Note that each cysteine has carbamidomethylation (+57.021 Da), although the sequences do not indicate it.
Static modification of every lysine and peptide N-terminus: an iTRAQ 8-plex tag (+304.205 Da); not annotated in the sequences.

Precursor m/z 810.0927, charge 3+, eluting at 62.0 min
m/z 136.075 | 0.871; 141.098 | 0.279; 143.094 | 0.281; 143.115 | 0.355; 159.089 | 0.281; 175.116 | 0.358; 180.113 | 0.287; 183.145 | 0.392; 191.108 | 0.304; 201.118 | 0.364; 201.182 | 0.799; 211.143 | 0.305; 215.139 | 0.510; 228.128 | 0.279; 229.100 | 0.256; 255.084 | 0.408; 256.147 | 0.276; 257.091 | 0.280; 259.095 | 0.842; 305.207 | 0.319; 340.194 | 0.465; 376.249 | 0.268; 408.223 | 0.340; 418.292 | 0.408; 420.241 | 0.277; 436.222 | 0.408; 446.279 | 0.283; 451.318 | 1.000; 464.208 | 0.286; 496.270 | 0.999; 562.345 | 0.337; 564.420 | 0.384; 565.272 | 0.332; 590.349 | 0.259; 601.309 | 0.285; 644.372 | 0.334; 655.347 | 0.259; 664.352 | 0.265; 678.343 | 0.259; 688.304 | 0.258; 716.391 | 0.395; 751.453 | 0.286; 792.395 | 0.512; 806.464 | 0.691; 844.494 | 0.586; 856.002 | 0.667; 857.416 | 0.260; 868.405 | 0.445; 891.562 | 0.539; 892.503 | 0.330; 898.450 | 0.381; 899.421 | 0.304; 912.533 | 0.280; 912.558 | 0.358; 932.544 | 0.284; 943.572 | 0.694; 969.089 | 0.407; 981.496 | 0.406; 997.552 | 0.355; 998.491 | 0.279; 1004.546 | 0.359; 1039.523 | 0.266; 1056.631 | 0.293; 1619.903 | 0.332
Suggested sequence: LTVEDAAEANIVFSSLMGTR
P(correct): 0.90
Modified residues: only the fixed ones
Chemical formula: C98[13C]7H174N27[15N]O35S
Explained intensity: 8%
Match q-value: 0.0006
Explained peaks:
175.116  y1
305.207  cleaved tag
418.292  b1
664.352  y6
898.450  y8
1004.546  b7

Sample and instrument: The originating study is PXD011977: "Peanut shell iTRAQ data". Derived from Arachis hypogaea. Sample details: run type: fraction series; material: shell; extract: high-pH reversed-phase peptide fraction; itraq channels: mixed treatment conditions. The peptides come from proteins digested with trypsin. Data acquired on TripleTOF 5600.